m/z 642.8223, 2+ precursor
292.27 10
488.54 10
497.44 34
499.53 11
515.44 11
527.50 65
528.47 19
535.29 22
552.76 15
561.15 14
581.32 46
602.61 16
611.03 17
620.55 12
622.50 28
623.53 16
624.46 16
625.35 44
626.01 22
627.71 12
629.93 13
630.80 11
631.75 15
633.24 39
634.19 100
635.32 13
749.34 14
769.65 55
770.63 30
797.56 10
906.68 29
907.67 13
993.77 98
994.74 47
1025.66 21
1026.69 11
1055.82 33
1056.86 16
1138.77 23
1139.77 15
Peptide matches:
  YQSHFSQFIK [high]
Elemental formula: C61H85N15O16; Monoisotopic mass: 1283.6299 Da; Mass error: +0.1 ppm; Explained intensity: 50%; Bond coverage: 6 of 9; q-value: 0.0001; Order not shown by the fragments: Y1-Q2, S6-F8
Matched peaks: 634.19 -> precursor-H2O(2+), 993.77 -> y8, 769.65 -> y6, 994.74 -> y8 13C, 497.44 -> y8(2+), 770.63 -> y6 13C, 906.68 -> y7, 622.50 -> y5, 1138.77 -> b9, 1025.66 -> b8, 1139.77 -> b9 13C, 907.67 -> y7 13C, 1026.69 -> b8 13C, 292.27 -> b2, 488.54 -> y8-H2O(2+) or a4

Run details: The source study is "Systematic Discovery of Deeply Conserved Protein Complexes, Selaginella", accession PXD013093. The sample was prepared from Selaginella moellendorffii. The sample: run type: fraction series; material: green tissue; extract: native protein extract, size exclusion chromatography; fraction: SEC fraction 20. Proteins were cut into peptides with trypsin. Instrument of acquisition: Orbitrap Fusion Lumos. Expect fragment mass errors of up to 0.5 m/z.